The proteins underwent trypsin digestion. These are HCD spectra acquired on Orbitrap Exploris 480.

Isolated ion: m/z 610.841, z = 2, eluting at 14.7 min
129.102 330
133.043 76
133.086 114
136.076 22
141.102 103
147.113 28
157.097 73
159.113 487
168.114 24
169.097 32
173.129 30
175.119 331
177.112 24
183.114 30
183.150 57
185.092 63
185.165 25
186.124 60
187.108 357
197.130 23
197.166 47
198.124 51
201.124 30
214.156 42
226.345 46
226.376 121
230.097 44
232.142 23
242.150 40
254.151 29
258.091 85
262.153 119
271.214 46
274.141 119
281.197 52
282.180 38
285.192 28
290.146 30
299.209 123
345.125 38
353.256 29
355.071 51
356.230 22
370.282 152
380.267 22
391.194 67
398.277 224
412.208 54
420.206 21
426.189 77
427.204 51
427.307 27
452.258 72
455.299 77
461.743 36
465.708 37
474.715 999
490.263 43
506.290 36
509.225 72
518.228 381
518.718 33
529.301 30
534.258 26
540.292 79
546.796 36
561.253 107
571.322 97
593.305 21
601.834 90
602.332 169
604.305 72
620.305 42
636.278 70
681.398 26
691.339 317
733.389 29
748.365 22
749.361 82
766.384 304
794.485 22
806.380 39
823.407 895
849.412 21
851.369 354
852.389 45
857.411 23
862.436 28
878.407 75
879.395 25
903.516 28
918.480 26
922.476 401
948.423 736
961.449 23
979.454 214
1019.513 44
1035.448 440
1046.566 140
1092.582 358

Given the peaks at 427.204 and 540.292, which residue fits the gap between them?
The gap comes to 113.088. The residue that fits is leucine or isoleucine (L/I), residue mass 113.084.

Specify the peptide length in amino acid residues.
A total of 11 residues.

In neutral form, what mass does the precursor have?
In daltons, 1219.667, from (m/z − 1.00728) × 2.

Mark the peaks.
168.114 b2-H2O+, 169.097 b2-NH3+, 175.119 y1+, 186.124 b2+, 254.151 int. VGP, 271.214 a3+, 281.197 b3-H2O+, 282.180 b3-NH3+, 290.146 y2+, 299.209 b3+, 370.282 a4+, 380.267 b4-H2O+, 398.277 b4+, 412.208 y7++, 427.204 y3+, 427.307 a5+, 455.299 b5+, 461.743 y8++, 540.292 y4+, 546.796 y10++, 601.834 precursor-H2O++, 602.332 precursor-NH3++, 681.398 b7+, 749.361 y6-NH3+, 766.384 y6+, 794.485 b8+, 806.380 y7-NH3+, 823.407 y7+, 922.476 y8+, 1046.566 b10+, 1092.582 y10+

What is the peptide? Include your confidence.
1) KGLVGPELHDR [secure]
Probably co-isolated: SVSPC[Carbamidomethyl]SNVESR, 2+, precursor 611.28. Ions: 187.108 b2+, 262.153 y2+, 274.141 b3+, 391.194 y3+, 490.263 y4+, 604.305 y5+, 691.339 y6+, 851.369 y7+, 948.423 y8+